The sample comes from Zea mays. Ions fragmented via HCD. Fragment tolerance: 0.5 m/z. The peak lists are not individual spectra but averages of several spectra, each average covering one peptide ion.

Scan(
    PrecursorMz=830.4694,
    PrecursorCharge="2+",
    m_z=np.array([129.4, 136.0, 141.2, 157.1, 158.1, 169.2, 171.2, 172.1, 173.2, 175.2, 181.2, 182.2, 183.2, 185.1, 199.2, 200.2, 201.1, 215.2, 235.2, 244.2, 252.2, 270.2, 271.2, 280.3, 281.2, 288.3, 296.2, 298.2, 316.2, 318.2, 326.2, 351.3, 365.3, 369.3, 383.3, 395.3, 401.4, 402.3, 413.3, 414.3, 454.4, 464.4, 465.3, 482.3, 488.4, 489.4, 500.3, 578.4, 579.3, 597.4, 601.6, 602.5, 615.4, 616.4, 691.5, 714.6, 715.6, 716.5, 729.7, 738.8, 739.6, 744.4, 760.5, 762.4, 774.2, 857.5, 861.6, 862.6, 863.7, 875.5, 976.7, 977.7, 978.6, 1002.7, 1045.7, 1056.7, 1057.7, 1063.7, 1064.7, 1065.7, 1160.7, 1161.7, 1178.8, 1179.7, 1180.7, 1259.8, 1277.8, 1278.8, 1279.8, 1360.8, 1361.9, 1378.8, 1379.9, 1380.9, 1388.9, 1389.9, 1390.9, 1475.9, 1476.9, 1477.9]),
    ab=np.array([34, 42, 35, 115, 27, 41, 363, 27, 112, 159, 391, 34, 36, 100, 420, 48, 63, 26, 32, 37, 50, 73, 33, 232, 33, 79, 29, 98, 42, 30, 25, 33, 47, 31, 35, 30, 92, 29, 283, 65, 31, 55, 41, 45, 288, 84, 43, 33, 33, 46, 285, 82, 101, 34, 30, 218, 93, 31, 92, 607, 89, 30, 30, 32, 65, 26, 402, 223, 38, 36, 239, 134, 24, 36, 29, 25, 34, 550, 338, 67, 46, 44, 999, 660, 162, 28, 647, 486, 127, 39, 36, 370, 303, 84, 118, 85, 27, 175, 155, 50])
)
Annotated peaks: 175.2 y1+ +R; 288.3 y2+ +L; 401.4 y3+ +L; 488.4 y4+ +S; 601.6 y5+ +L; 714.6 y6+ +L; 861.6 y7+ +F; 976.7 y8+ +D; 1063.7 y9+ +S; 1178.8 y10+ +D; 1277.8 y11+ +V; 1378.8 y12+ +T; 1475.9 y13+ +P; 738.8 y13++; 774.2 y14++ +A; 185.1 b2+ +IA; 383.3 b4+ +PT; 482.3 b5+ +V; 597.4 b6+ +D; 270.2 y2-H2O+; 1045.7 y9-H2O+; 1160.7 y10-H2O+; 1360.8 y12-H2O+; 729.7 y13-H2O++; 365.3 b4-H2O+; 464.4 b5-H2O+; 579.3 b6-H2O+; 454.4 a5+; 157.1 y1-H2O+ or a2+; 402.3 y3+ iso1; 489.4 y4+ iso1; 602.5 y5+ iso1; 715.6 y6+ iso1; 862.6 y7+ iso1; 977.7 y8+ iso1; 1064.7 y9+ iso1; 1179.7 y10+ iso1; 1278.8 y11+ iso1; 1379.9 y12+ iso1; 1476.9 y13+ iso1
Likeliest peptide: IAPTVDSDFLLSLLR [0.99]
Elemental formula: C76H126N18O23
Calculated mass: 1658.9243 Da
Share of listed intensity explained: 66%
Order taken from the database: none